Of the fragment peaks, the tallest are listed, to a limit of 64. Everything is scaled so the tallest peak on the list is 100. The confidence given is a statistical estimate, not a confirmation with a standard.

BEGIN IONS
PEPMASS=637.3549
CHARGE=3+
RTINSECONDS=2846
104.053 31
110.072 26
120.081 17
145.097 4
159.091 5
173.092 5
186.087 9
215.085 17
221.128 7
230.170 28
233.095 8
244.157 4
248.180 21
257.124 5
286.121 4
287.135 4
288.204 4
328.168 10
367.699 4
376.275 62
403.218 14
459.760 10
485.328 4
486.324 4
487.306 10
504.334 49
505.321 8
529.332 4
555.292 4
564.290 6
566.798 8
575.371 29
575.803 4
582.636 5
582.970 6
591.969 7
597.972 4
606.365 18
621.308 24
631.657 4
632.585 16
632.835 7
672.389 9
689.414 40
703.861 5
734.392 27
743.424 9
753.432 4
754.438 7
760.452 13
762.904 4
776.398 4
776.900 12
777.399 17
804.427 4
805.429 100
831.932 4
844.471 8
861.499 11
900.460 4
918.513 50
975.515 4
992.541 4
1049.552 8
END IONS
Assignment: [+229.1629]-FEDIAIMTANAQK[+229.1629]
Confidence: confident, 99%
Calculated mass: 1909.0385 Da | Precursor mass error: +2.3 ppm | Species: Oceanidesulfovibrio marinus | Neutral mass: 1909.043 Da
Peak assignments: [(104.053, "imm(M)"), (120.081, "imm(F)"), (145.097, "int(TA-CO)"), (173.092, "int(TA)"), (186.087, "int(AN)"), (215.085, "int(MT-H2O)"), (230.170, "tag ion"), (233.095, "int(MT)"), (244.157, "y2-NH3 2+"), (257.124, "int(ANA)"), (287.135, "int(TAN)"), (376.275, "y1"), (486.324, "y2-H2O"), (487.306, "y2-NH3"), (504.334, "y2"), (575.371, "y3"), (621.308, "b3"), (672.389, "y4-NH3"), (689.414, "y4"), (734.392, "b4"), (743.424, "y5-NH3"), (760.452, "y5"), (805.429, "b5"), (844.471, "y6-NH3"), (861.499, "y6"), (918.513, "b6"), (975.515, "y7-NH3"), (992.541, "y7"), (1049.552, "b7")]

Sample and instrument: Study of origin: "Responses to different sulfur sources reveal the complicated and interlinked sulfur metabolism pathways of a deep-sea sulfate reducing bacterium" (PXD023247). The sample was sourced from Oceanidesulfovibrio marinus. Recorded for this sample: run type: fraction series; strain: CS1; material: cells. Enzyme: trypsin. MS instrument: Q Exactive Plus | fragmentation: HCD.